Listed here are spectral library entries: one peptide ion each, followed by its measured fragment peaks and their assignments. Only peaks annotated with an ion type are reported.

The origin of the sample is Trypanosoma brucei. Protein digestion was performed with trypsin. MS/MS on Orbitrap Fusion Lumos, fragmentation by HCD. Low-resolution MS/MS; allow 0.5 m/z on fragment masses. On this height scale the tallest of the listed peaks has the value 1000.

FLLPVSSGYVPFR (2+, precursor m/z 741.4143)
175.14 65 "y1"
233.15 551 "a2"
261.15 480 "b2"
402.28 102 "y3-NH3"
419.29 162 "y3"
518.31 51 "y4"
546.00 39 "y10-H2O(2+)"
555.01 108 "y10(2+)"
681.44 44 "y5"
738.43 111 "y6"
825.50 146 "y7"
826.50 60 "y7 M+1"
912.54 645 "y8"
913.55 243 "y8 M+1"
1011.60 198 "y9"
1012.64 90 "y9 M+1"
1090.68 35 "y10-H2O"
1108.66 1000 "y10"
1109.64 533 "y10 M+1"
1221.77 94 "y11"
1222.76 59 "y11 M+1"
How sure: 99%

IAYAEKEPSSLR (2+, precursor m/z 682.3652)
136.06 487 "imm(Y)"
157.12 189 "a2 or y1-H2O"
175.10 172 "y1"
185.12 279 "b2"
348.22 287 "b3"
408.65 106 "y7(2+)"
419.29 113 "b4"
508.95 243 "y9(2+)"
548.31 74 "b5"
559.32 1000 "y5"
560.31 347 "y5 M+1"
590.53 800 "y10(2+)"
626.13 601 "y11(2+)"
673.64 125 "precursor-H2O(2+)"
688.40 516 "y6"
689.40 170 "y6 M+1"
805.48 128 "b7"
816.48 646 "y7"
817.47 171 "y7 M+1"
945.58 504 "y8"
946.57 187 "y8 M+1"
1016.63 520 "y9"
1017.60 224 "y9 M+1"
1179.73 247 "y10"
1180.71 142 "y10 M+1"
1250.71 73 "y11"
How sure: 99%